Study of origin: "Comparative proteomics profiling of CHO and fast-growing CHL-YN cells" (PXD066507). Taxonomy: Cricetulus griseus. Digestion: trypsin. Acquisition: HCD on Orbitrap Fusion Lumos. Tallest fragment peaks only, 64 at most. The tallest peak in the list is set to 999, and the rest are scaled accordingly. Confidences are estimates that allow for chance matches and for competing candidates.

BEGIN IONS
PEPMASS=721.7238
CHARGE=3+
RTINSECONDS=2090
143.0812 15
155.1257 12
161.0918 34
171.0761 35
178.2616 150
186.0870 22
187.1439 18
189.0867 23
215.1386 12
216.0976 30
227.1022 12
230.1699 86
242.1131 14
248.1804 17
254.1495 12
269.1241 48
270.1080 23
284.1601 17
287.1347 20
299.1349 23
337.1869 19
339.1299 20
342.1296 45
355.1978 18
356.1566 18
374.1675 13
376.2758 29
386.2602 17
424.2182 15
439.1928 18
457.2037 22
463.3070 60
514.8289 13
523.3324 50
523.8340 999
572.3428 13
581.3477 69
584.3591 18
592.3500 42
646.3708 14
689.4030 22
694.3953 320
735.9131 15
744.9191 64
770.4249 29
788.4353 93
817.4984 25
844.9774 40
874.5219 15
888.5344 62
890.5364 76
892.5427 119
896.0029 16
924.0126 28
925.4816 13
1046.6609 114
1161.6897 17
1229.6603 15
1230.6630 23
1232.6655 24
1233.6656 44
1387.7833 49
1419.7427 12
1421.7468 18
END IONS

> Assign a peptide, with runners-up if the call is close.
TSQGTLSTPEDPK(+229.16)ESK(+229.16)
How sure: 99%

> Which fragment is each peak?
161.0918 (a2), 171.0761 (b2-H2O), 186.0870 (internal-QG), 187.1439 (internal-TL-CO), 189.0867 (b2), 215.1386 (internal-TL), 216.0976 (internal-SQ), 227.1022 (internal-PE), 230.1699 (tag ion), 269.1241 (internal-QGT-H2O), 287.1347 (internal-QGT), 299.1349 (b3-H2O), 342.1296 (internal-PED), 356.1566 (b4-H2O), 374.1675 (b4), 376.2758 (y1), 457.2037 (b5-H2O), 463.3070 (y2), 514.8289 (y5-H2O++), 523.8340 (y5++), 572.3428 (y6-H2O++), 581.3477 (y6++), 584.3591 (internal-PK(+229.16)E), 592.3500 (y3), 694.3953 (y8++), 735.9131 (y9-H2O++), 744.9191 (y9++), 788.4353 (y10++), 844.9774 (y11++), 924.0126 (y13++), 925.4816 (internal-PEDPK(+229.16)E), 1046.6609 (y5), 1161.6897 (y6), 1387.7833 (y8)